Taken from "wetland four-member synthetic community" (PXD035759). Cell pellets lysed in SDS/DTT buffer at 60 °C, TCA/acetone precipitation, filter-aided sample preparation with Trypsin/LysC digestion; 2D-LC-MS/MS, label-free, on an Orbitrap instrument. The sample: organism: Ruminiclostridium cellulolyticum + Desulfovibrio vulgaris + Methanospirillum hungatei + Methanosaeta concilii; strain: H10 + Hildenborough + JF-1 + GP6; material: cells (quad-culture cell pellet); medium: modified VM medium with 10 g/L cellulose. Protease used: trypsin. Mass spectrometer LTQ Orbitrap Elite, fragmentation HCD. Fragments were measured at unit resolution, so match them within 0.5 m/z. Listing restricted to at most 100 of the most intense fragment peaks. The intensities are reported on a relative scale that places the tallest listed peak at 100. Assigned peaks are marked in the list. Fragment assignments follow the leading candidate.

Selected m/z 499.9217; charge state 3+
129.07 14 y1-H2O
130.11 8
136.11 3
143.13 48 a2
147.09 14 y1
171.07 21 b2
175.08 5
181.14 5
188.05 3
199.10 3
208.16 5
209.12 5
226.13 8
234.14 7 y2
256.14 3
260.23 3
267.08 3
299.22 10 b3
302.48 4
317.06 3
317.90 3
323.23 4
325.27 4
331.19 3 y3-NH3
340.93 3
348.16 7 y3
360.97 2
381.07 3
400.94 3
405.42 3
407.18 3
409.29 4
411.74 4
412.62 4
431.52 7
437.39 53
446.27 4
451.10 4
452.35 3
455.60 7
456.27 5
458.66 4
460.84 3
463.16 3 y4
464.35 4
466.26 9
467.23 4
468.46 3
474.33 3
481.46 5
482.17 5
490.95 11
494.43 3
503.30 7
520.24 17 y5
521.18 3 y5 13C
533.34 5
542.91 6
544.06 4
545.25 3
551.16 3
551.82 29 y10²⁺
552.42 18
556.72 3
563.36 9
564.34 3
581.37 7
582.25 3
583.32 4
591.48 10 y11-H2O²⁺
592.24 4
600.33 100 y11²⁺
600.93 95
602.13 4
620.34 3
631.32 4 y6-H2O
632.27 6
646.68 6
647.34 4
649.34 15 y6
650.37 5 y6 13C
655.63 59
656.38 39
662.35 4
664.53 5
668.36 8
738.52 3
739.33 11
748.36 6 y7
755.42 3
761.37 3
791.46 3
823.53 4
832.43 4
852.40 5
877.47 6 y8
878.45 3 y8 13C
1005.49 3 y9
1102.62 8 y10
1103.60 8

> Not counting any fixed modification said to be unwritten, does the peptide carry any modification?
The answer is no.

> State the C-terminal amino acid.
Lysine [K].

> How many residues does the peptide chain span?
A total of 14 residues.

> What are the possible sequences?
- AVQPPKEVEGDNSK 99%